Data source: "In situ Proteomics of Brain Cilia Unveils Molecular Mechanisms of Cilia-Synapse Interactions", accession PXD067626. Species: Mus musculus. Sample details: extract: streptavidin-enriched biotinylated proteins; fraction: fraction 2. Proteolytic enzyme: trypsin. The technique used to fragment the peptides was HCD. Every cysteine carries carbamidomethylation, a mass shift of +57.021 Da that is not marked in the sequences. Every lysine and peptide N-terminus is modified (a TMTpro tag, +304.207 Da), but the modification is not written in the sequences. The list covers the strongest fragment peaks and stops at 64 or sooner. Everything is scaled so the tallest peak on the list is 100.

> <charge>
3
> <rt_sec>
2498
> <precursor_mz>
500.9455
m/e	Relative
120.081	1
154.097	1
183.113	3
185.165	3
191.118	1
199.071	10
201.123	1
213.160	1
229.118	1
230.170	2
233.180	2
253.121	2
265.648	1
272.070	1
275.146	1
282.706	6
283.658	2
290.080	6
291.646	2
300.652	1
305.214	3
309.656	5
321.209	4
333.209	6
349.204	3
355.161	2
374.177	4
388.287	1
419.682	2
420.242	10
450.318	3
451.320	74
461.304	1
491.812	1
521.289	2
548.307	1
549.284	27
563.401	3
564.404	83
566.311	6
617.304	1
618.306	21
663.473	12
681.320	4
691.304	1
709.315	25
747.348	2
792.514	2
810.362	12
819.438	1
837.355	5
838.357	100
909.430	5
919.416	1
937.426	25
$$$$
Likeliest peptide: DECEVLK [99%]
Modified residues: only the fixed ones; Error: -0.3 ppm; Bonds covered: 6 of 6; Source protein: AP-3 complex subunit delta-1 (Ap3d1, O54774); Species: Mus musculus; Observed mass: 1499.815 Da
Fragment annotation: 838.357 is b4; 564.404 is y2; 451.320 is y1; 549.284 is b2; 709.315 is b3; 937.426 is b5; 663.473 is y3; 810.362 is a4; 420.242 is b1; 282.706 is y2 2+; 290.080 is internal EC; 909.430 is a5; 681.320 is a3; 185.165 is internal VL-CO; 305.214 is cleaved tag; 792.514 is y4; 521.289 is a2; 213.160 is internal VL; 201.123 is internal EV-CO; 919.416 is b5-H2O; 229.118 is internal EV; 691.304 is b3-H2O; 272.070 is internal EC-H2O